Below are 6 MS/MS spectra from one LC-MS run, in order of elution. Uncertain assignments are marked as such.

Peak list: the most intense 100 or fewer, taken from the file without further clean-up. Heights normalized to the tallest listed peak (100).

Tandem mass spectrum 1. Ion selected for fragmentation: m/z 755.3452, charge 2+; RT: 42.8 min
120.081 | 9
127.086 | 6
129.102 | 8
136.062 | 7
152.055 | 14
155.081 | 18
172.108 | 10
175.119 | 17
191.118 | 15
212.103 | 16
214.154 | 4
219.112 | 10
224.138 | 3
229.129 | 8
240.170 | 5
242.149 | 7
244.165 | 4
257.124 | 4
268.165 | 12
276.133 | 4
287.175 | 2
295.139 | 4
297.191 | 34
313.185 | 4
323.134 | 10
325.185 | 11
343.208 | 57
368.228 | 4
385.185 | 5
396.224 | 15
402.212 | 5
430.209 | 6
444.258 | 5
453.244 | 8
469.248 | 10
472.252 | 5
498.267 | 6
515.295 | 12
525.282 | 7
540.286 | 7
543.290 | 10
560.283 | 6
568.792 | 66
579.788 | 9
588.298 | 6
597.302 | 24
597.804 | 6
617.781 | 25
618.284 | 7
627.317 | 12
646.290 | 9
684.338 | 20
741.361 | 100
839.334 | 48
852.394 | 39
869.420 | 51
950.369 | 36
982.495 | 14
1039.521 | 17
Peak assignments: y1 +R 175.119, y3 +PA 343.208, y9 839.334, y13++ 617.781, y14++ +G 646.290, b2 +AF 219.112, b3 +G 276.133, b5 +PG 430.209, b6 +L 543.290, y2-NH3 229.129, y5-H3PO4 469.248, y6-H3PO4 540.286, y7-H3PO4 627.317, y8-H3PO4 684.338, y9-H3PO4 741.361, y10-H3PO4 869.420, y10-NH3 950.369, y11-H3PO4 982.495, y12-H3PO4 1039.521, y13-H3PO4++ 568.792, y14-H3PO4++ 597.302, b6-H2O 525.282, a2 191.118, a5 402.212, a6 515.295, internal GP-CO 127.086, internal GP 155.081, internal GPG 212.103, internal LQ-CO 214.154, internal LQ 242.149, internal PGL 268.165, internal GPGL 325.185, internal PGLQ 396.224, internal PGLQG 453.244, imm. F 120.081, y14-H3PO4++ iso1 597.804, y13++ iso1 618.284
Best candidate: AFGPGLQGGSAGS(+79.97)PAR (98%)
Monoisotopic mass: 1508.6773 Da
Matched intensity: 78%
Bonds covered: 7 of 15
Protein's organism: Homo sapiens

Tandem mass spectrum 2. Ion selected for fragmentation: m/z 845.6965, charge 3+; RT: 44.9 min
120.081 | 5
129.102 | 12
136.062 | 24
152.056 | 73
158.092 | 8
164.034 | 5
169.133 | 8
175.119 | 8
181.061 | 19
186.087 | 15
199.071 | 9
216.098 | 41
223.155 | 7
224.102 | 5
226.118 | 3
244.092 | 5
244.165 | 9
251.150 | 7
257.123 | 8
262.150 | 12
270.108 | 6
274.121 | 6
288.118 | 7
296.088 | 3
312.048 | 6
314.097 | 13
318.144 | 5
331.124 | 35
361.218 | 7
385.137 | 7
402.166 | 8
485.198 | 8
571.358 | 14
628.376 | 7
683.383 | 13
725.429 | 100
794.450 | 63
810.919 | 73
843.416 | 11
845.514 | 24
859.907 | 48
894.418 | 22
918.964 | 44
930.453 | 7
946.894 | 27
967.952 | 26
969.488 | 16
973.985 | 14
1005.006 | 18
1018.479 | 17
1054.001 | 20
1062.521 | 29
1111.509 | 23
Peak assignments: y1 +R 175.119, y2 +S 262.150, y3 +V 361.218, y5 +PI 571.358, y6 +G 628.376, y7 +P 725.429, y16++ 859.907, b2 +SQ 216.098, b3 +D 331.124, b4 +A 402.166, y1-NH3 158.092, y8-H3PO4 794.450, y16-H3PO4++ 810.919, y17-H3PO4++ 894.418, y18-H3PO4++ 967.952, y19-H3PO4++ 1018.479, y20-H3PO4++ 1054.001, y21-H3PO4++ 1111.509, b2-NH3 199.071, b3-NH3 314.097, b4-NH3 385.137, b5-H2O 485.198, internal QD 244.092, internal DAT-H2O 270.108, internal DAT 288.118, imm. F 120.081
Best candidate: SQDATFS(+79.97)PGSEQAEKS(+79.97)PGPIVSR (99%)
Monoisotopic mass: 2534.0727 Da
Matched intensity: 59%
Bonds covered: 10 of 22
Protein's organism: Homo sapiens

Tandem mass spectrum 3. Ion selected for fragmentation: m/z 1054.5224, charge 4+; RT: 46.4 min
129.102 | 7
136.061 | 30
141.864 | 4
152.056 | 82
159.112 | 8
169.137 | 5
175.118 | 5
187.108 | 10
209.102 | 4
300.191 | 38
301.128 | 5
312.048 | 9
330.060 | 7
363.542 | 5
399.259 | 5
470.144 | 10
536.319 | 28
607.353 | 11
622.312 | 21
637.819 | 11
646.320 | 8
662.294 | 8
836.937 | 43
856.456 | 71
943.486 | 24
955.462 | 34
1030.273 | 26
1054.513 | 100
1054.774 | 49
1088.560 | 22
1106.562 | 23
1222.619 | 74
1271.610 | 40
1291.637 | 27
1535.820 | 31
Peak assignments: y1 +R 175.118, y7 856.456, y8 +S 943.486, y9 +Y 1106.562, y10++ +H 622.312, b2 +SV 187.108, b3 +L 300.191, b4 +V 399.259, b5 +H 536.319, b6 +A 607.353, b16 1535.820, b17++ +H 836.937, y9-H2O 1088.560, b14-H2O 1291.637, b14-H2O++ 646.320, a2 159.112, internal HA 209.102, internal HY 301.128
Best candidate: SVLVHAGSQGQSSALLHPSPTNQQAS(+79.97)PVIHYSPTNQQLR (55%) / SVLVHAGSQGQSSALLHPS(+79.97)PTNQQASPVIHYSPTNQQLR (20%) / SVLVHAGSQGQSSALLHPSPT(+79.97)NQQASPVIHYSPTNQQLR (5%)
Localization is not certain.

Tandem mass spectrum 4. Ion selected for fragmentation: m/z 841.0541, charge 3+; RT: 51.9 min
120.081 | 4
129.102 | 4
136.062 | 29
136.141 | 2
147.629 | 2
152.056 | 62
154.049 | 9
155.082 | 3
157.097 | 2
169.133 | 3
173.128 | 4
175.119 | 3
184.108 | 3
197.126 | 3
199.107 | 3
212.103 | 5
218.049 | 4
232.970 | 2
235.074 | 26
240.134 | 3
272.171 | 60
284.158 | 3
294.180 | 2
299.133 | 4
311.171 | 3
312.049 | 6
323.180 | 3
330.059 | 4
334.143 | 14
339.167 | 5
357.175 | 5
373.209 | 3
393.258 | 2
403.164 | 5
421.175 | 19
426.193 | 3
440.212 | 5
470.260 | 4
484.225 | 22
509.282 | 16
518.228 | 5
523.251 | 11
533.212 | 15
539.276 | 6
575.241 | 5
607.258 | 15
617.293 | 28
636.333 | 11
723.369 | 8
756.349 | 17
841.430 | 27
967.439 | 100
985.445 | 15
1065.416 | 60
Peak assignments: y1 +R 175.119, y2 +P 272.171, y5 +PAS(+79.97) 607.258, y9 1065.416, y9++ 533.212, b2 +SM(+15.99) 235.074, b3 +V 334.143, b4 +S 421.175, b5 +P 518.228, b6 +V 617.293, y5-H3PO4 509.282, y7-H3PO4 756.349, y9-H3PO4 967.439, y9-H3PO4++ 484.225, b4-CH4SO 357.175, b4-H2O 403.164, internal PV-CO 169.133, internal PN-CO 184.108, internal PV 197.126, internal PT 199.107, internal PN 212.103, internal VSP 284.158, internal PVP 294.180, internal PNS 299.133, internal VPN 311.171, internal TGTI 373.209, internal PSPTG 440.212, internal PTGTI 470.260
Best candidate: SM(+15.99)VSPVPSPTGTISVPNSC(+57.02)PAS(+79.97)PR (90%)
Monoisotopic mass: 2520.1390 Da
Matched intensity: 66%
Bonds covered: 9 of 23
Protein's organism: Homo sapiens

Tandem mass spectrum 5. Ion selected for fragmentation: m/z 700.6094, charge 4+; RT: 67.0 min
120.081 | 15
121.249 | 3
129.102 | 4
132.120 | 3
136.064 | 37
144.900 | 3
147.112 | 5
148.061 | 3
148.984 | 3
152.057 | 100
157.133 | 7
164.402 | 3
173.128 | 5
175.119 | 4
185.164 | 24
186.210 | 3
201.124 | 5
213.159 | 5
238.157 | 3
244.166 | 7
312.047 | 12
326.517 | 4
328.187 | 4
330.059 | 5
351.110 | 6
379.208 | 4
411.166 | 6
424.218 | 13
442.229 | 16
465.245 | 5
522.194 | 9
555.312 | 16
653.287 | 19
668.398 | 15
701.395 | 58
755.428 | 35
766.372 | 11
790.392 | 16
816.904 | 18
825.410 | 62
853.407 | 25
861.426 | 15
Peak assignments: y1 +K 147.112, y2 +P 244.166, y3 +S(+79.97) 411.166, y5 +LE 653.287, y6 +L 766.372, y7 +S 853.407, b2 +VI 213.159, b3 +D 328.187, b15++ 825.410, y1-H2O 129.102, y4-H3PO4 442.229, y4-H2O 522.194, y5-H3PO4 555.312, y6-H3PO4 668.398, y7-H3PO4 755.428, b15-NH3++ 816.904, a2 185.164, internal LS-CO 173.128, internal LS 201.124
Best candidate: VIDLTHDNKDDLQAAIALSLLES(+79.97)PK (90%)
Monoisotopic mass: 2798.4103 Da
Matched intensity: 47%
Bonds covered: 9 of 24
Protein's organism: Homo sapiens

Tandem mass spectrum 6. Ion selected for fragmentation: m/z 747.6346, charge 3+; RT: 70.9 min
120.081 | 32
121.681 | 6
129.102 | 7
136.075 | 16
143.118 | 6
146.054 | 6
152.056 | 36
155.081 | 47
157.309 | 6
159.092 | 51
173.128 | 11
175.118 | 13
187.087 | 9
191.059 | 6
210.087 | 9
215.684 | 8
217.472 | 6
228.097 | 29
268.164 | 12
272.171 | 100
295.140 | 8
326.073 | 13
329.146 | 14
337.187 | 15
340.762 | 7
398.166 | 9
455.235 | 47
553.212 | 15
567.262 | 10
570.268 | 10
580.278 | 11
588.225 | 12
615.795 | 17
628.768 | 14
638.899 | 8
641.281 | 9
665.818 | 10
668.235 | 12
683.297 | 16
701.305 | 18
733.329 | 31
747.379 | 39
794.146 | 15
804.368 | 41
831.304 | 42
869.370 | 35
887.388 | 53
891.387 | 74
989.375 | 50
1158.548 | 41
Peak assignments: y1 +R 175.118, y2 +P 272.171, y4 +NS(+79.97) 553.212, y5 +D 668.235, y6 +Y 831.304, y8 +SA 989.375, y11++ +PGL 628.768, b3 +S(+79.97)SA 326.073, y4-H3PO4 455.235, y5-H3PO4 570.268, y6-H3PO4 733.329, y7-H3PO4 804.368, y8-H3PO4 891.387, y11-H3PO4 1158.548, b3-H3PO4 228.097, b4-H3PO4 329.146, b7-H3PO4 588.225, b8-H3PO4 701.305, b9-H3PO4 887.388, internal PG 155.081, internal PGL 268.164, imm. Y 136.075, imm. W 159.092
Best candidate: S(+79.97)SATSGDIWPGLSAYDNS(+79.97)PR (55%) / SS(+79.97)ATSGDIWPGLSAYDNS(+79.97)PR (35%)
Localization is not certain.
Protein's organism: Homo sapiens

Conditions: Origin (species): Homo sapiens. Recorded for this sample: material: cancer cell line. Digested with trypsin. Measured on Q Exactive Plus.